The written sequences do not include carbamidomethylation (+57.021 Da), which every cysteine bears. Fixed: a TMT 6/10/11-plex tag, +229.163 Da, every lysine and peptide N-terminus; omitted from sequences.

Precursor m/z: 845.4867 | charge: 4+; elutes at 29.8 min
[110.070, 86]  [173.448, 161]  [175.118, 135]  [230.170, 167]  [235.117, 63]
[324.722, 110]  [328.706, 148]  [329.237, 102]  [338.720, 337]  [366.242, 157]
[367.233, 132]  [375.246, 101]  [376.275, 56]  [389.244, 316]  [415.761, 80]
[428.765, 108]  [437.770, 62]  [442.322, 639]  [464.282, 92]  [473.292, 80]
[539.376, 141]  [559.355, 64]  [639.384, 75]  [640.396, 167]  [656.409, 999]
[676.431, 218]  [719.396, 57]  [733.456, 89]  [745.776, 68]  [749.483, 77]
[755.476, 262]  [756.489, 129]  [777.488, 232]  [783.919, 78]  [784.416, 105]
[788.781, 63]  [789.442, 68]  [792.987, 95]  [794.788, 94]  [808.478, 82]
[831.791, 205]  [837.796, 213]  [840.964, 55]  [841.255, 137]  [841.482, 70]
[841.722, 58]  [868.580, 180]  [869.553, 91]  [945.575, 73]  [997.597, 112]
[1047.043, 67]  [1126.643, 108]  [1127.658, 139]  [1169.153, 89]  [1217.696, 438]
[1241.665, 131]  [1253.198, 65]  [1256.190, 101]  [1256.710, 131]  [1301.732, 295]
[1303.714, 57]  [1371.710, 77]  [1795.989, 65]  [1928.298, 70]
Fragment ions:
- 175.118: y1 +R
- 559.355: y5
- 656.409: y6 +P
- 328.706: y6²⁺
- 755.476: y7 +V
- 997.597: y9 +EL
- 1126.643: y10 +E
- 1241.665: y11 +D
- 1169.153: y19²⁺
- 1217.696: y20²⁺ +P
- 1253.198: y21²⁺ +A
- 1301.732: y22²⁺ +P
- 329.237: b1 +V
- 442.322: b2 +I
- 539.376: b3 +P
- 676.431: b4 +H
- 338.720: b4²⁺
- 777.488: b5 +T
- 389.244: b5²⁺
- 437.770: b6²⁺ +P
- 945.575: b7 +A
- 473.292: b7²⁺
- 792.987: b11²⁺
- 794.788: b18³⁺
- 1256.190: b19²⁺ +E
- 837.796: b19³⁺
- 639.384: y6-NH3
- 783.919: y14-H2O²⁺
- 784.416: y14-NH3²⁺
- 840.964: y15-NH3²⁺
- 428.765: b6-H2O²⁺
- 464.282: b7-H2O²⁺
- 1303.714: b20-H2O²⁺
- 749.483: a5
- 235.117: int(PH)
- 640.396: int(PGQK)
- 110.070: imm(H)
- 230.170: tag ion
Leading candidate: VIPHTPAPGQKPITLEDEELVPSALIR (near certain, 99%)
Mods: only the fixed ones; Molecular formula: C148[13C]8H258N36[15N]2O44; Calculated mass: 3377.9328 Da; Share of listed intensity explained: 72%; Cleavages seen: 17 of 26; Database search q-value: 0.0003; Order not shown by the fragments: G9-K11, P12-E16, S23-I26

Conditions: Biological source: Arabidopsis thaliana. Conditions of this sample: material: seedling. Proteolysis was carried out with trypsin. Peptides were fragmented with HCD and the spectra were recorded on Q Exactive.